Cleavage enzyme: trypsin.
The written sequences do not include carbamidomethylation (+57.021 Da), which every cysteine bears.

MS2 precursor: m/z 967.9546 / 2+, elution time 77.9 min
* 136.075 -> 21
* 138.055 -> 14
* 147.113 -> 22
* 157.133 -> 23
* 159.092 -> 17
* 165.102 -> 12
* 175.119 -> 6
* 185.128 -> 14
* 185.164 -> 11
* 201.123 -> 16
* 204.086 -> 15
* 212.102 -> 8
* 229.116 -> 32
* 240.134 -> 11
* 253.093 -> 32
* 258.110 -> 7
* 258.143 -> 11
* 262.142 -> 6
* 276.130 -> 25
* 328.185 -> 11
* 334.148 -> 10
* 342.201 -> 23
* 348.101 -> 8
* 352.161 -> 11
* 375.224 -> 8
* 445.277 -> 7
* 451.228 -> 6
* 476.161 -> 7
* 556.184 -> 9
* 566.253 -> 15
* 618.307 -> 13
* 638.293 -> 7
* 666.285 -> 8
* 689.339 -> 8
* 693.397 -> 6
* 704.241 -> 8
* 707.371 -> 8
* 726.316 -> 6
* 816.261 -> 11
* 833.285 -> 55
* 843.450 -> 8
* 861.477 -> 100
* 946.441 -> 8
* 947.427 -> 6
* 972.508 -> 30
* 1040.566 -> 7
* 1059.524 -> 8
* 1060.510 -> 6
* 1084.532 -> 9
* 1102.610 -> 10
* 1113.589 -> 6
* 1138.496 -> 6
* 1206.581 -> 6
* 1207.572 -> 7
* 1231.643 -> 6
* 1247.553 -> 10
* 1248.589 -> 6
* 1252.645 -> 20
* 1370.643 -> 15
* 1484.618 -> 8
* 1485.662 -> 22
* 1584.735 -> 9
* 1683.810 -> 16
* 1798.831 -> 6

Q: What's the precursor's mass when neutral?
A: Subtract 1.00728 from the m/z and multiply the result by 2: 1933.895 Da.

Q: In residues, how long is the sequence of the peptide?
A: Residues: 17.

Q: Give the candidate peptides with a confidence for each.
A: HDVVDYFLEQAGGLEDK (highly likely, 90%)

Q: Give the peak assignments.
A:
mz,ion
136.08,imm(Y)
147.11,y(1)
253.09,b(2)
262.14,y(2)
334.15,b(3)-H2O
352.16,b(3)
451.23,b(4)
566.25,b(5)
618.31,y(6)
689.34,y(7)
946.44,y(9)
1059.52,y(10)
1206.58,y(11)
Further peaks fit a co-eluting peptide: IDIVMSNSGTESWDKTEEITEEKYDYVFDLNAK [z=4] - b(2) 229.12, b(3) 342.20, y(4) 445.28, y(6) 707.37, y(9) 1084.53